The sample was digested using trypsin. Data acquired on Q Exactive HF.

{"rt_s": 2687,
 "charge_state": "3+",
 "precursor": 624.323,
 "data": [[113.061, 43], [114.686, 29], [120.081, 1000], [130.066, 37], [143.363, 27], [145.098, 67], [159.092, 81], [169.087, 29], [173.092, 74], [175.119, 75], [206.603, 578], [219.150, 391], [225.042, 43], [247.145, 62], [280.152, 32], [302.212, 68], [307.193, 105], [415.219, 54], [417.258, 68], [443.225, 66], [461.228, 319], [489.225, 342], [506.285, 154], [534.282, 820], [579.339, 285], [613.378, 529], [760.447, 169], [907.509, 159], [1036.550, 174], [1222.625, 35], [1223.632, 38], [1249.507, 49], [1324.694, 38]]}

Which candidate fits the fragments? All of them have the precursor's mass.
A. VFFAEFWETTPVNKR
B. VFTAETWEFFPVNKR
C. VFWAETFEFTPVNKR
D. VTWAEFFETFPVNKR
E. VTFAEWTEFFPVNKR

Which one? B, VFTAETWEFFPVNKR. Ion types: b and y; matched: 5 for A, 9 for B, 5 for C, 5 for D and 7 for E.

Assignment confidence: 99%
Marked peaks: {"y1+": 175.119, "y3+": 417.258, "y5+": 613.378, "y5++": 307.193, "y6+": 760.447, "y7+": 907.509, "y8+": 1036.550, "y9+": 1222.625, "b2+": 247.145, "a2+": 219.150, "int TA-CO": 145.098, "int TA": 173.092, "Imm-F": 120.081, "Imm-W": 159.092, "y9+ iso1": 1223.632}